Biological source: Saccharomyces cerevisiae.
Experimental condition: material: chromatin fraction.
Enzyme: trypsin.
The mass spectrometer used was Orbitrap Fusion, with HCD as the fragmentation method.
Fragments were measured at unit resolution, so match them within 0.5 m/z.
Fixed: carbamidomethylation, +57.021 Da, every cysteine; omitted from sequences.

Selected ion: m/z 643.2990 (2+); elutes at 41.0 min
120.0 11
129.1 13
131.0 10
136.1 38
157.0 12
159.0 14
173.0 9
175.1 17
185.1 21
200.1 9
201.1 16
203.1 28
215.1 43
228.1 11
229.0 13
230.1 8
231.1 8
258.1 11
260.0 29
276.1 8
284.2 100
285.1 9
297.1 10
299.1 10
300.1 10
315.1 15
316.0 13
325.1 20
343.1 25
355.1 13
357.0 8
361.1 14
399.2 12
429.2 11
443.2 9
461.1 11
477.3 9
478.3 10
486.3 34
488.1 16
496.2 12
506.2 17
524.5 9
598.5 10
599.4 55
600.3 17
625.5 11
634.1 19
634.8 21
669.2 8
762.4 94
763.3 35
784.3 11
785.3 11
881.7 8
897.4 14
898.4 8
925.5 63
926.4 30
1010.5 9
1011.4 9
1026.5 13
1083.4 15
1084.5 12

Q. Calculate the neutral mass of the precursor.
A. Multiplying (m/z − 1.00728) by 2 gives a neutral mass of 1284.583 Da.

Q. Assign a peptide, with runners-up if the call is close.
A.
- SDGTYYLSDVR[Label:13C(6)15N(4)] (confidence 99%)

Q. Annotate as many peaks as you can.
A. 185.1 [y_1], 284.2 [y_2], 399.2 [y_3], 486.3 [y_4], 599.4 [y_5], 300.1 [y_5 2+], 762.4 [y_6], 925.5 [y_7], 1026.5 [y_8], 203.1 [b_2], 260.0 [b_3], 361.1 [b_4], 343.1 [b_4-H2O], 506.2 [b_5-H2O], 669.2 [b_6-H2O], 175.1 [a_2], 496.2 [a_5], 1083.4 [y_9 or b_10-H2O], 634.1 [precursor-H2O 2+], 136.1 [imm Y], 600.3 [y_5 M+1], 763.3 [y_6 M+1], 926.4 [y_7 M+1]

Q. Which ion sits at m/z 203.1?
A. Ion: b_2. m/z: 203.1. Corresponds to the first 2 residues (SD), charge 1+.

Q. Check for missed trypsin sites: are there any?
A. Missed cleavages: none.

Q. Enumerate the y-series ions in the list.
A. y1, y2, y3, y4, y5, y6, y7 and y8.

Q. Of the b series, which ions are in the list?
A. b2, b3 and b4.